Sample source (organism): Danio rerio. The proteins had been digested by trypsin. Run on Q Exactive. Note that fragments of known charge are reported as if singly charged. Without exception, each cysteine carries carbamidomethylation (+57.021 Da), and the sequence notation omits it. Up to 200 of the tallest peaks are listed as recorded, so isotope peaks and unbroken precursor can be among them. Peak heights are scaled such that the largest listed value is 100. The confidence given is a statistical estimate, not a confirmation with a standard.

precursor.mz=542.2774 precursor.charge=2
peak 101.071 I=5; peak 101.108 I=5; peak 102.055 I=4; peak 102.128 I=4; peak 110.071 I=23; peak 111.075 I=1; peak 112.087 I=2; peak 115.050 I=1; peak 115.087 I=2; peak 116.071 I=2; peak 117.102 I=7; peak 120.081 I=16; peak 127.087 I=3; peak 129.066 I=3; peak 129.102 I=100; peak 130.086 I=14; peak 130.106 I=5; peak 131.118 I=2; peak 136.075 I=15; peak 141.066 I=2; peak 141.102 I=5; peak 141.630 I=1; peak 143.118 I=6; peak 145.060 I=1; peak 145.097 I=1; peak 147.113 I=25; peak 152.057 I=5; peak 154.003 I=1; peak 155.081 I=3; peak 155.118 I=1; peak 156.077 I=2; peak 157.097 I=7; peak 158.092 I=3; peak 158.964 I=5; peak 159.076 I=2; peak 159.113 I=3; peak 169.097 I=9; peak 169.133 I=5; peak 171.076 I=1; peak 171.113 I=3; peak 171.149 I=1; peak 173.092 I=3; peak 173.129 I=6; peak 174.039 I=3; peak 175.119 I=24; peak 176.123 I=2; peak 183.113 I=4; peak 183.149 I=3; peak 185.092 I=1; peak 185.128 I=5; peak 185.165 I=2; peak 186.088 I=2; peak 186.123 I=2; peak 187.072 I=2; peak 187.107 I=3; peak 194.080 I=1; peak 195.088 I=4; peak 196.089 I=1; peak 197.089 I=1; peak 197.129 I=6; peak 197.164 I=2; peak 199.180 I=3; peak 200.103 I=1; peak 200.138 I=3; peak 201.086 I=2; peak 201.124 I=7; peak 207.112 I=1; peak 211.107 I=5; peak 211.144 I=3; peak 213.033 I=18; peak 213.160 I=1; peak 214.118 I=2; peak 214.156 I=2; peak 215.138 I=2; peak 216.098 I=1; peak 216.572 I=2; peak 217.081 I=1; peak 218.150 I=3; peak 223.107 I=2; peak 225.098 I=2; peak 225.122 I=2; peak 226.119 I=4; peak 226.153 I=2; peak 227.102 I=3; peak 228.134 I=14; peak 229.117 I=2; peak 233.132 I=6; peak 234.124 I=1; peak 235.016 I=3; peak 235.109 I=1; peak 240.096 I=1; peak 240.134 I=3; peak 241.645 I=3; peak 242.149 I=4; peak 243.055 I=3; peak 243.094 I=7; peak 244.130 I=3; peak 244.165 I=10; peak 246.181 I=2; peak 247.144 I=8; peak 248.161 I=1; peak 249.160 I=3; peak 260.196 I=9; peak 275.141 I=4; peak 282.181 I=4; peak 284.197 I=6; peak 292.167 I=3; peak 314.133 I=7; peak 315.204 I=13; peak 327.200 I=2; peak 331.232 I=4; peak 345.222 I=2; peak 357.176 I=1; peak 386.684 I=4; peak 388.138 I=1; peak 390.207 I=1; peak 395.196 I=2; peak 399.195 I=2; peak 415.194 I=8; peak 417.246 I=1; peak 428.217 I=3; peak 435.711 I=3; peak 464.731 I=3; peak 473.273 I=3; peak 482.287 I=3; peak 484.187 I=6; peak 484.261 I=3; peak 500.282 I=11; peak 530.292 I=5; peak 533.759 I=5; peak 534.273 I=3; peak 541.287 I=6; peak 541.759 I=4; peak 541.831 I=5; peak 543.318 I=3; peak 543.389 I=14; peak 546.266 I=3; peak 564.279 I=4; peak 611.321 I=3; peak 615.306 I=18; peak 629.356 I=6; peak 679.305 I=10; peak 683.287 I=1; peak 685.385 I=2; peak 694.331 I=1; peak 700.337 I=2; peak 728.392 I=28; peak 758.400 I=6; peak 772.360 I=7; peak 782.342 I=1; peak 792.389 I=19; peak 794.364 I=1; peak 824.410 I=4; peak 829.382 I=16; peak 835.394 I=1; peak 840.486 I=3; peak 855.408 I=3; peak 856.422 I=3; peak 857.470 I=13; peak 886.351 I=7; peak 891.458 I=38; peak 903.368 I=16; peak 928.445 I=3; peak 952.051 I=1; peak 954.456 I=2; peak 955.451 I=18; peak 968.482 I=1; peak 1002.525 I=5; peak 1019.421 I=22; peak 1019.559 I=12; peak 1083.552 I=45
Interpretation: KYIDM(ox)IER
Estimated probability: 0.90
PTMs: oxidation on M5 | Mass error: -2.6 ppm | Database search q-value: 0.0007 | From protein: Serotransferrin (tfa, B8JL43) | Location: 643-650 | Organism: Danio rerio | Measured neutral mass: 1082.540 Da | Order taken from the database: I6-E7
Assigned peaks: 175.119 y(1)+, 417.246 y(3)+, 564.279 y(4)+, 679.305 y(5)+, 792.389 y(6)+, 955.451 y(7)+, 292.167 b(2)+, 158.092 y(1)-NH3+, 500.282 y(4)-CH4SO+, 546.266 y(4)-H2O+, 615.306 y(5)-CH4SO+, 728.392 y(6)-CH4SO+, 891.458 y(7)-CH4SO+, 275.141 b(2)-NH3+, 101.108 a(1)+, 533.759 parent-NH3++, 1083.552 parent+, 102.055 immonium E, 112.087 immonium R-NH3, 136.075 immonium Y, 176.123 y(1)+ isotope